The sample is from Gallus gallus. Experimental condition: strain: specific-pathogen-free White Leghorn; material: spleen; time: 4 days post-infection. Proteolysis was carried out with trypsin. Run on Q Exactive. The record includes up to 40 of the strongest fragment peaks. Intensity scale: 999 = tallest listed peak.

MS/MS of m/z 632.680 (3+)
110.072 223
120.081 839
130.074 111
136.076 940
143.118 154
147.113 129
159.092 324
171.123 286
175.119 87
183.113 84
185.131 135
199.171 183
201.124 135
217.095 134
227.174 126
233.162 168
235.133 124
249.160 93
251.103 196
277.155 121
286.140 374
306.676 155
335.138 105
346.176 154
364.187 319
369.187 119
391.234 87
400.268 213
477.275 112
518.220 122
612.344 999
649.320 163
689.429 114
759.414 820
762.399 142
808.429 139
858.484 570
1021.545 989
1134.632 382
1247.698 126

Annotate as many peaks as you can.
mz,ion
120.081,imm F
136.076,imm Y
143.118,a2
147.113,y1
183.113,int(LS-H2O)
201.124,int(LS)
227.174,int(LI)
249.160,int(YL-CO)
251.103,int(SY)
277.155,int(YL)
286.140,b3
306.676,y5^2
346.176,int(LSY-H2O)
364.187,int(LSY)
369.187,int(PDR)
400.268,y3
612.344,y5
649.320,b6
759.414,y6
762.399,b7
858.484,y7
1021.545,y8
1134.632,y9

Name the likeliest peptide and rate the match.
1) LGDLSYLIYVFPDRPK, 0.99

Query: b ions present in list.
b3, b6 and b7.

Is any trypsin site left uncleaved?
No missed sites.

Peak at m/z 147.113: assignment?
The m/z 147.113 peak is y1, meaning the last residue (K), charge 1+.

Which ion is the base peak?
It is y5 at m/z 612.344: the last 5 residues (PDRPK), charge 1+.